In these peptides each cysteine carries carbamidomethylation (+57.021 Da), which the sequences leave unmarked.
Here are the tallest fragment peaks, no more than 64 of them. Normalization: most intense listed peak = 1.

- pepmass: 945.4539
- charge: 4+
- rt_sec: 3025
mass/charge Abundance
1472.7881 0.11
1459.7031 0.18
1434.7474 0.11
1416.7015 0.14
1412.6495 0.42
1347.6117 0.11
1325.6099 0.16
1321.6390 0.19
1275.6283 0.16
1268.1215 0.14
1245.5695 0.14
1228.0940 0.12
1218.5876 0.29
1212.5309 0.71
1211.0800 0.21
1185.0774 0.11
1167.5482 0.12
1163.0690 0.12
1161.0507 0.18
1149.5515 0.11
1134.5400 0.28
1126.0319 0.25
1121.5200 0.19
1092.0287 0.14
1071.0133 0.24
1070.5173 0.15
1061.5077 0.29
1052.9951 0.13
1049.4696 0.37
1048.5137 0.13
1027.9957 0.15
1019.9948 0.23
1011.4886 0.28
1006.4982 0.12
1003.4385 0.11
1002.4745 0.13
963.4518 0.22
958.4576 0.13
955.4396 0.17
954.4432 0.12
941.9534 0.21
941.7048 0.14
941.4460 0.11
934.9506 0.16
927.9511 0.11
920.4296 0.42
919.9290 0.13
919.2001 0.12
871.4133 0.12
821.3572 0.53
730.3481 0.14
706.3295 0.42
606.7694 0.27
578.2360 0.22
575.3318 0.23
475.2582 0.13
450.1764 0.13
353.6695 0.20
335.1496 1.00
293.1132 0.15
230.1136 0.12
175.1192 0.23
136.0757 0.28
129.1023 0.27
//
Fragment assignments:
ion	m/z
y(1)	175.1192
y(2)	335.1496
y(3)	450.1764
y(4)	578.2360
y(5)	706.3295
y(5)^2+	353.6695
y(6)	821.3572
y(7)	920.4296
y(8)	1049.4696
y(9)	1212.5309
y(9)^2+	606.7694
y(10)	1325.6099
y(11)	1412.6495
y(17)^2+	1027.9957
y(18)^2+	1092.0287
b(9)	1003.4385
b(11)	1245.5695
b(13)	1459.7031
b(13)^2+	730.3481
b(16)^2+	919.9290
b(17)^2+	963.4518
b(18)^2+	1019.9948
b(19)^2+	1070.5173
b(20)^2+	1134.5400
b(17)-18^2+	954.4432
b(18)-17^2+	1011.4886
b(19)-18^2+	1061.5077
b(20)-17^2+	1126.0319
b(22)-18^2+	1218.5876
b(23)-17^2+	1275.6283
int(TQ)	230.1136
int(YE)	293.1132
immonium Y	136.0757
b(19)^2+ M+1	1071.0133
Best candidate: [Carbamyl]-ATTEDRNTALETLHQNSITQVSIYEVDKQDCR
Probability correct: 0.99
Mods: carbamylation on the N-terminus | Mass error: +0.0 ppm | Source protein: Actin-related protein 2/3 complex subunit 1A (ARPC1A, Q92747) | Organism: Homo sapiens | Stretches of unproven order: A1-A9, L10-E11, T12-L13

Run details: The sample was prepared from Homo sapiens. Sample conditions: clinical group: histologically normal; time: adult; material: natural killer cells; extract: basic reversed-phase peptide fractionation; method: basic reversed-phase fractionation, LTQ Orbitrap Elite; fraction: 09. Protein cleavage by trypsin. Acquired with HCD fragmentation.